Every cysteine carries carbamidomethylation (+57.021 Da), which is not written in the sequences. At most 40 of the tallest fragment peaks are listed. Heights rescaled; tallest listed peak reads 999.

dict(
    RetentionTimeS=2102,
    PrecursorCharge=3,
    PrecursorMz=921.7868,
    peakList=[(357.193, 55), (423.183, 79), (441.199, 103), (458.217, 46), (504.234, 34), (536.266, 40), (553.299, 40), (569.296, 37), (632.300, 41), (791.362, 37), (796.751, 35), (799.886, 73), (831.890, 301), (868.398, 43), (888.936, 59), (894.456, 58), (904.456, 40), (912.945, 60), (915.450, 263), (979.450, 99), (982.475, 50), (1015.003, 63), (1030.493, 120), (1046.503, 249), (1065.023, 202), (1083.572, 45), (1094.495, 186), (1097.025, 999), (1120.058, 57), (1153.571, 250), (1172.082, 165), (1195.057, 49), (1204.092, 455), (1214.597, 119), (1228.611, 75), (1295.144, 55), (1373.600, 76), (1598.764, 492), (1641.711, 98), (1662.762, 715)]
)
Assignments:
- y20 2+, 1097.03
- y14, 1662.76
- y14-CH4SO, 1598.76
- y22 2+, 1204.09
- y14 2+, 831.89
- y8-CH4SO, 915.45
- y21 2+, 1153.57
- y19 2+, 1046.50
- y20-CH4SO 2+, 1065.02
- y9, 1094.50
- b4-NH3, 441.20
- y8, 979.45
- y14-CH4SO 2+, 799.89
- y3-H2O, 357.19
- y17 2+, 982.48
- b22 2+, 1195.06
- b4, 458.22
- b11-H2O, 1083.57
- y5, 632.30
- b5-H2O, 553.30
- internal PKDEV, 569.30
- y4, 504.23
Hits:
- QDITITGASTLPKDEVDTM[Oxidation]VQEAER [0.90]
Modified residues: oxidation on M19 | Formula: C114H191N31O46S | Bond coverage: 11 of 24 | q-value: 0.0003 | Precursor neutral mass: 2762.339 Da | Order not shown by the fragments: Q1-I3, G7-A8, S9-L11, P12-V16, T18-V20, A23-R25

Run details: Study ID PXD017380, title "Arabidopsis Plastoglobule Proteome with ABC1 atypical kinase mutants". Sample origin: Arabidopsis thaliana. Sample conditions: strain: Col-0; time: 2.5 weeks growth; medium: soil, 16 hour photoperiod. The enzyme used for digestion was trypsin. MS instrument: Q Exactive.